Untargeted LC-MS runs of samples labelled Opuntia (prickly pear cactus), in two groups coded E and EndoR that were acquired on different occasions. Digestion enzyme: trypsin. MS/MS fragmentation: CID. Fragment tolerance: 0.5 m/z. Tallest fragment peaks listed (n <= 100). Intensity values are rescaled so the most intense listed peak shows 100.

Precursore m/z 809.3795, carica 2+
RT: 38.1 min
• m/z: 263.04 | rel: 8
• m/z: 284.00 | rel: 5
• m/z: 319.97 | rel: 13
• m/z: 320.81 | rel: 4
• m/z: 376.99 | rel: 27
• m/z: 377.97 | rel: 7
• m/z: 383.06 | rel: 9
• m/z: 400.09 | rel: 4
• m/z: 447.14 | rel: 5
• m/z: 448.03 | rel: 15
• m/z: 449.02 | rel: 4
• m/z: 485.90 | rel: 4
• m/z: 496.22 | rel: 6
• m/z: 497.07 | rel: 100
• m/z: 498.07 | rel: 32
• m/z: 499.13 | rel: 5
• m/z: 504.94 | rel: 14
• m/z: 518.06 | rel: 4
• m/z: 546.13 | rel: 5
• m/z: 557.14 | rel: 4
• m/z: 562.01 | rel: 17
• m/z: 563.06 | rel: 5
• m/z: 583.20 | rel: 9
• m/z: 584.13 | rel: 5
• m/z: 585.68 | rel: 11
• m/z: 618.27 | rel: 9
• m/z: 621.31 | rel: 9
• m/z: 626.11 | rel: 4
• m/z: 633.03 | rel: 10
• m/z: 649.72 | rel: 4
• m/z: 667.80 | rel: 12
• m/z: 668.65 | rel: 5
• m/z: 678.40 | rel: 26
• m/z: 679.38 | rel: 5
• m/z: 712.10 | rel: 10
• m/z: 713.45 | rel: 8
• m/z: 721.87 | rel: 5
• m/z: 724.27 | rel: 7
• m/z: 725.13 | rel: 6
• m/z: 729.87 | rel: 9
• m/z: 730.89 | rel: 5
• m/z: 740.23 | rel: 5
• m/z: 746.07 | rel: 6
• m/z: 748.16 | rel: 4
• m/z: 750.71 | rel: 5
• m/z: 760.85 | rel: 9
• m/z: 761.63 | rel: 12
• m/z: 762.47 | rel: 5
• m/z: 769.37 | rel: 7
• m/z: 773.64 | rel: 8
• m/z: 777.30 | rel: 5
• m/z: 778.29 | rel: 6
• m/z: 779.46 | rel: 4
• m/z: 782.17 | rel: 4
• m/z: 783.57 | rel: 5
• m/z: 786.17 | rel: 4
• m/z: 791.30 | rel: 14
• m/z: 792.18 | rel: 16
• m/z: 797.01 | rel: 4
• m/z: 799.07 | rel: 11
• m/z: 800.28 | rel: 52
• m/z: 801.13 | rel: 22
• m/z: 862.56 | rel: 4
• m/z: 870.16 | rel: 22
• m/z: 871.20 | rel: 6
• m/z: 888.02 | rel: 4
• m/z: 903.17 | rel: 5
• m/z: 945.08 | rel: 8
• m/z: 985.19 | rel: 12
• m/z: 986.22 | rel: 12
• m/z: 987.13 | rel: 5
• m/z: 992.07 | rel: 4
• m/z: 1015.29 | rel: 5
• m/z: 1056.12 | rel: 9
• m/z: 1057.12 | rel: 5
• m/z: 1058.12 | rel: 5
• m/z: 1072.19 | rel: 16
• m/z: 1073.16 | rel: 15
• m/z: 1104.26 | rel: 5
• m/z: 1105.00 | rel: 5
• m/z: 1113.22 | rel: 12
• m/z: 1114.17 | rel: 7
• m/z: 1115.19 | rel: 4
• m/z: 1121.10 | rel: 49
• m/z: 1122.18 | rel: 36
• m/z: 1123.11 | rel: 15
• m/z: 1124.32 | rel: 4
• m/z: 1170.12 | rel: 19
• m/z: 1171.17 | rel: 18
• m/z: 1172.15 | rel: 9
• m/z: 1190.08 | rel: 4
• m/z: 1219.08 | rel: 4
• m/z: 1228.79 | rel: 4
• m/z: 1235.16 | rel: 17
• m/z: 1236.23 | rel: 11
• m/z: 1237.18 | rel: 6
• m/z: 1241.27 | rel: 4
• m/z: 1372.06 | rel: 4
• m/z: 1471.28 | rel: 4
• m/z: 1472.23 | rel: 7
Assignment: (+27.99)-YAGGAGGADASESLHVK (probable, 90%)
Intensity explained: 42%
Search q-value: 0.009
Fragment assignments: y_3 (383.06); y_4 (496.22); y_5 (583.20); y_6 (712.10); y_7 (799.07); y_8 (870.16); y_9 (985.19); y_10 (1056.12); y_11 (1113.22); y_11++ (557.14); y_12 (1170.12); y_12++ (585.68); y_13 (1241.27); y_13++ (621.31); y_14++ (649.72); y_15++ (678.40); b_2 (263.04); b_3 (319.97); b_4 (376.99); b_5 (448.03); b_6 (504.94); b_7 (562.01); b_8 (633.03); b_9 (748.16); b_14 (1235.16); b_16 (1471.28); y_7-NH3 (782.17); b_11-H2O (888.02); b_13-H2O (1104.26); precursor-H2O++ (800.28); b_4 isotope (377.97); b_5 isotope (449.02); b_7 isotope (563.06); y_5 isotope (584.13); y_8 isotope (871.20); y_10 isotope (1057.12); y_11 isotope (1114.17); y_12 isotope (1171.17); b_14 isotope (1236.23)